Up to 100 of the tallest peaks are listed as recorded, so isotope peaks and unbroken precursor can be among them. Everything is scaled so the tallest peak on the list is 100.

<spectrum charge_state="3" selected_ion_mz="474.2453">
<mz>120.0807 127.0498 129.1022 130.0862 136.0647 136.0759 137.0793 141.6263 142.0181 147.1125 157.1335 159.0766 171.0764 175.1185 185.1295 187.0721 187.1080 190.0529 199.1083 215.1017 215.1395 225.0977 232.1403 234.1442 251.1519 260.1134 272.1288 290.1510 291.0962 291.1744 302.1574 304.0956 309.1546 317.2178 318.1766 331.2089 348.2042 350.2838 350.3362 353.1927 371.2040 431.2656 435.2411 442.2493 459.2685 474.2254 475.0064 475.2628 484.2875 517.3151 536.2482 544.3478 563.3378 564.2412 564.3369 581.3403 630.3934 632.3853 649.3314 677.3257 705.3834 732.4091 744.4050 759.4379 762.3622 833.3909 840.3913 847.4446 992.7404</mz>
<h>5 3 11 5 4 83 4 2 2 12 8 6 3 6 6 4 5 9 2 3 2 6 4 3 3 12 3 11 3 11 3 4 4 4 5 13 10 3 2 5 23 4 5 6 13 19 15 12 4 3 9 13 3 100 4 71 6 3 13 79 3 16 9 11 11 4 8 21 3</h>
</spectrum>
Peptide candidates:
#1 DRYEIYPLHSK (99%)
Calculated monoisotopic mass: 1419.7147 Da
Mass error: -0.4 ppm
Matched intensity: 60%
Backbone bonds with an ion: 7 of 10
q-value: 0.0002
Protein: RNA helicase (LOC113493060, A0A7E5VED3)
Protein positions: 550-560
Organism: Trichoplusia ni
Precursor neutral mass: 1419.714 Da
Order not shown by the fragments: D1-E4
Ions assigned: 564.24: b4; 136.08: Imm-Y; 677.33: b5; 581.34: y5; 371.20: y3; 649.33: a5; 147.11: y1; 129.10: y1-H2O; 291.17: y5++; 348.20: internal PLH; 536.25: a4; 744.41: y6; 840.39: b6; 225.10: internal HS; 130.09: y1-NH3; 353.19: y3-H2O; 484.29: y4; 137.08: Imm-Y 13C; 251.15: internal LH; 234.14: y2

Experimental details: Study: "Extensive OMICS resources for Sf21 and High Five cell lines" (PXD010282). The study's record names Spodoptera frugiperda and Trichoplusia ni. Sample details: strain: High Five; material: cells; extract: tryptic peptides, high pH reversed-phase prefractionated; method: MaxQuant Andromeda peak list, HCD FTMS. The protease here was trypsin. Peaks come from MaxQuant's processed lists, in which most multiply charged fragments are given as 1+.